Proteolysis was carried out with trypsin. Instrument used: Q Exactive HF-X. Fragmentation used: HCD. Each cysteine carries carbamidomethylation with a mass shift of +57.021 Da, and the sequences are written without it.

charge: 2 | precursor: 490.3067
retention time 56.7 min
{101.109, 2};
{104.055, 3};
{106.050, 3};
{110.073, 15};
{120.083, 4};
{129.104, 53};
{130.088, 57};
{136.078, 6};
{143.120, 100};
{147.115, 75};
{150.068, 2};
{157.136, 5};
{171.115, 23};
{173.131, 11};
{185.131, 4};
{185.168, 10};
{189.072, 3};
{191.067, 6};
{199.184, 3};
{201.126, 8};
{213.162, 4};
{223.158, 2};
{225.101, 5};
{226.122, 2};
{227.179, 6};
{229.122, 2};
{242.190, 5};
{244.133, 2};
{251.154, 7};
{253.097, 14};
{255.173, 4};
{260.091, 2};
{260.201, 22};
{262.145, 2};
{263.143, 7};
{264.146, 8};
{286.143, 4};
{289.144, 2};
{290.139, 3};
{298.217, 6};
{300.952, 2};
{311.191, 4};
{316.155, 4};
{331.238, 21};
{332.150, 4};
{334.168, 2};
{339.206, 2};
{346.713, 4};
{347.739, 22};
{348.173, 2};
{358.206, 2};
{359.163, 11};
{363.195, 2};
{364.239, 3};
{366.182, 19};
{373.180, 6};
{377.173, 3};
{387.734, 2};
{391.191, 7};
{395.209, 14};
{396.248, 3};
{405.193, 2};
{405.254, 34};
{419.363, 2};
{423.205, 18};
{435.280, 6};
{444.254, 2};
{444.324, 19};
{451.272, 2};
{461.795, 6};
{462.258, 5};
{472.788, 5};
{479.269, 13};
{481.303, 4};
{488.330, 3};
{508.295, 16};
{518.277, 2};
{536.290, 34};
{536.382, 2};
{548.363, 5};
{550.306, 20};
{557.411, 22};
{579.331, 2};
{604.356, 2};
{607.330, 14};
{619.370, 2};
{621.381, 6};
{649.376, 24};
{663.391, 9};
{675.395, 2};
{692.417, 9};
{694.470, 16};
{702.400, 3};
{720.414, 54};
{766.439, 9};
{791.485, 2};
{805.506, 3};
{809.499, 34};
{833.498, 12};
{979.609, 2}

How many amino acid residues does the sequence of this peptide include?
It contains 9 residues.

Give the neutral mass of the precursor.
Multiplying (m/z − 1.00728) by 2 gives a neutral mass of 978.599 Da.

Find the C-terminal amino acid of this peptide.
Residue: lysine (K).

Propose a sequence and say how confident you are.
#1 GIDHLIALK 99%

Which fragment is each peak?
101.109	imm(K)
110.073	imm(H)
129.104	y1-H2O
130.088	y1-NH3
143.120	a2
147.115	y1
157.136	int IA-CO
171.115	b2
185.131	int IA
199.184	int LI-CO
201.126	int ID-CO
223.158	int HL-CO
225.101	int DH-CO
227.179	int LI
229.122	int ID
242.190	y2-H2O
251.154	int HL
253.097	int DH
260.201	y2
286.143	b3
298.217	int LIA
331.238	y3
347.739	y6++
364.239	int HLI
366.182	int IDH
395.209	a4
396.248	y7-H2O++
405.193	b4-H2O
405.254	y7++
423.205	b4
435.280	int HLIA
444.324	y4
461.795	y8++
479.269	int IDHL
481.303	prec-H2O++
508.295	a5
518.277	b5-H2O
536.290	b5
557.411	y5
621.381	a6
649.376	b6
692.417	a7
694.470	y6
702.400	b7-H2O
720.414	b7
791.485	y7-H2O
805.506	a8
809.499	y7
833.498	b8
979.609	prec

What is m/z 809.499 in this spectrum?
That's y7 at m/z 809.499, in other words the last 7 residues (DHLIALK), charge 1+.